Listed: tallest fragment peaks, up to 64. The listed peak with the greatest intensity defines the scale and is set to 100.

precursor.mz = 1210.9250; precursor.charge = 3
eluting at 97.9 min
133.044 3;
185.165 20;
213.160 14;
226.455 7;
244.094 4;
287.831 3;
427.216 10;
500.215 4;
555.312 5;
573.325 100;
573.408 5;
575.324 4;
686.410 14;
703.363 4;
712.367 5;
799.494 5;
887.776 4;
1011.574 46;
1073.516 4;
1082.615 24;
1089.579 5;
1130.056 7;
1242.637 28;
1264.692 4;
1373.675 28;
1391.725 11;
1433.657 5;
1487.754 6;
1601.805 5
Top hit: LVADQNALSTHLQSFC(cam)SSANLMC(cam)APDLLPSLEK
ID confidence: high, 90%
Could also be: none in contention
Mods: carbamidomethylation on C16 and carbamidomethylation on C23 | Elemental formula: C155H252N42O52S3 | Error: +0.1 ppm | Explained intensity: 80% | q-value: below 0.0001 | From protein: Polygalacturonase non-catalytic subunit AroGP2 (GP2, P93217) | Location: 79-111 | Precursor neutral mass: 3629.753 Da | Order not shown by the fragments: L1-V2, A3-A7, L8-Q13, S14-L21, P25-D26, P29-K33
Assigned peaks: 133.044 imm. C(cam), 185.165 a2, 213.160 b2, 244.094 internal DQ, 555.312 y5-H2O, 573.325 y5, 686.410 y6, 712.367 b7, 799.494 y7, 1011.574 y9, 1082.615 y10, 1242.637 y11, 1373.675 y12, 1391.725 b13

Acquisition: Organism: Solanum lycopersicum. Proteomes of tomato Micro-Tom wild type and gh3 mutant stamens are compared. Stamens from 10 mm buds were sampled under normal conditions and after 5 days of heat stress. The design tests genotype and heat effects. The sample: strain: Micro-Tom; material: stamens from 10 mm floral buds. Digestion protease: trypsin. For these measurements the instrument was Q Exactive.